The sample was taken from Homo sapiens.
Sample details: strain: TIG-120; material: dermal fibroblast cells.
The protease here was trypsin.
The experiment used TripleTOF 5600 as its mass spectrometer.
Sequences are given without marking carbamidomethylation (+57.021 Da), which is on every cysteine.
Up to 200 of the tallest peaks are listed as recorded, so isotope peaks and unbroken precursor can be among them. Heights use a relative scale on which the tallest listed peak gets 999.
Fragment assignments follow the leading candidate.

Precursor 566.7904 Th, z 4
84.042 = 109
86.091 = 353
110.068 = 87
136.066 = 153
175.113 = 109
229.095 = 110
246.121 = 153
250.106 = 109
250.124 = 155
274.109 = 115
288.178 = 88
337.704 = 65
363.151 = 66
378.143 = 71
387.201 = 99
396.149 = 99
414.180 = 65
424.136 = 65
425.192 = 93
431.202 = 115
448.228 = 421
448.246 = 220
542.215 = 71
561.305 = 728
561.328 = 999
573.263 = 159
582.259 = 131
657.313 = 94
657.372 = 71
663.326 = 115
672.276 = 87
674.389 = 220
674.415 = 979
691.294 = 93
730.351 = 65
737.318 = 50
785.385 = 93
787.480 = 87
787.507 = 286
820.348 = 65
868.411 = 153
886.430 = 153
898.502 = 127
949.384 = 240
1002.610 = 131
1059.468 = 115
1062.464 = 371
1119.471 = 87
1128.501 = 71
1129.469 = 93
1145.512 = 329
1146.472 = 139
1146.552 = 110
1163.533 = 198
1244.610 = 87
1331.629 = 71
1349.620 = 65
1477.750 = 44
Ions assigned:
- 448.228: y3
- 561.328: y4
- 674.389: y5
- 337.704: y5 2+
- 787.480: y6
- 425.192: b3
- 691.294: b5
- 820.348: b6
- 949.384: b7
- 1062.464: b8
- 1163.533: b9
- 582.259: b9 2+
- 1349.620: b11
- 431.202: y3-NH3
- 657.372: y5-NH3
- 898.502: y7-NH3
- 1145.512: b9-H2O
- 1146.472: b9-NH3
- 573.263: b9-H2O 2+
- 1331.629: b11-H2O
- 250.124: a2
- 414.180: int. FEH
Proposed peptide: NYFEHEELTVSQLLLCLR - confident, 99%
Formula: C101H158N26O31S | Theoretical neutral mass: 2263.1307 Da | Precursor error: +0.8 ppm | Intensity explained: 43% | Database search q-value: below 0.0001 | Organism: Homo sapiens | Residues whose order the peaks leave open: N1-F3, E4-H5, V10-S11, C16-R18